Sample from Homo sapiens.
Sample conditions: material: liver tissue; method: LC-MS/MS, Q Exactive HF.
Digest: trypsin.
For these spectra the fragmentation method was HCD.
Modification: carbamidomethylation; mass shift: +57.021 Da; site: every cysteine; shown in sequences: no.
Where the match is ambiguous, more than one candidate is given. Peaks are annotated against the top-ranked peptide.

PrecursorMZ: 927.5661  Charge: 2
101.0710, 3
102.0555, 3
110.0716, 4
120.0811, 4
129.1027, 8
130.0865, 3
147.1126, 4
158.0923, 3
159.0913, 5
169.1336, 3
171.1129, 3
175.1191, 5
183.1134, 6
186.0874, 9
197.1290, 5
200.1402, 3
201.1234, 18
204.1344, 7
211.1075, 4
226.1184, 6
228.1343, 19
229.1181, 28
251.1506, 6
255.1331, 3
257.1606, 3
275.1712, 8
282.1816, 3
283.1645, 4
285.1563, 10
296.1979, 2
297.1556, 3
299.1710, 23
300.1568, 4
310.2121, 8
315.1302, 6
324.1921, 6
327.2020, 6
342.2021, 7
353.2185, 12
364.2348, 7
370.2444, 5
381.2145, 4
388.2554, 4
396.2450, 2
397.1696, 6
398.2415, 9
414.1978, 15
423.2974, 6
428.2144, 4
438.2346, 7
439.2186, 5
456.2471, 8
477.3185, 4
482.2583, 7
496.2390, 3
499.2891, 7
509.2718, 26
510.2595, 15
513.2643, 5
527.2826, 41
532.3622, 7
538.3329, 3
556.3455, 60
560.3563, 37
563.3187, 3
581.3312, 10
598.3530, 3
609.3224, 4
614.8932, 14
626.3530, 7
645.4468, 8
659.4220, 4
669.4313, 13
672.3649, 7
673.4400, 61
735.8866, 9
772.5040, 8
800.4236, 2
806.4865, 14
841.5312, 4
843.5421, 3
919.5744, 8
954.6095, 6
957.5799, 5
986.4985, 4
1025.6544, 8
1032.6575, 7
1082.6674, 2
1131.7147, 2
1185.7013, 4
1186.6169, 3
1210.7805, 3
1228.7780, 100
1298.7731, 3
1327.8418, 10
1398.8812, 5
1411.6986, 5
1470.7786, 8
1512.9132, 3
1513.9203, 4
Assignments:
147.1126 y1 +K
204.1344 y2 +G
275.1712 y3 +A
388.2554 y4 +L
556.3455 y6 +PA
669.4313 y7 +I
806.4865 y8 +H
919.5744 y9 +L
1032.6575 y10 +L
1131.7147 y11 +V
1228.7780 y12 +P
614.8932 y12++
1327.8418 y13 +V
1398.8812 y14 +A
1512.9132 y15 +N
229.1181 b2 +EV
342.2021 b3 +L
456.2471 b4 +N
527.2826 b5 +A
626.3530 b6 +V
1185.7013 b11
1298.7731 b12 +I
129.1027 y1-H2O
130.0865 y1-NH3
257.1606 y3-H2O
370.2444 y4-H2O
211.1075 b2-H2O
324.1921 b3-H2O
438.2346 b4-H2O
439.2186 b4-NH3
509.2718 b5-H2O
510.2595 b5-NH3
609.3224 b6-NH3
102.0555 a1
201.1234 a2
499.2891 a5
598.3530 a6
158.0923 internal NA-CO
169.1336 internal VP-CO
171.1129 internal AV
186.0874 internal NA
197.1290 internal VP
200.1402 internal LN-CO
228.1343 internal LN
251.1506 internal LH
282.1816 internal IPA
285.1563 internal NAV
296.1979 internal VPV
299.1710 internal LNA
310.2121 internal PVL
327.2020 internal VLN
353.2185 internal PALA
364.2348 internal LLH
398.2415 internal VLNA
423.2974 internal PVLL
477.3185 internal LLHI
560.3563 internal PVLLH
673.4400 internal PVLLHI
110.0716 immonium H
1513.9203 y15 M+1
Rank 1: EVLNAVPVLLHIPALAGK
Estimated confidence: firm, 99%
Mods: none; Calculated mass: 1853.1139 Da; Precursor mass error: +2.0 ppm; Backbone bonds with an ion: 15 of 17; Taxon: Homo sapiens; Residues whose order the peaks leave open: E1-V2, P13-A14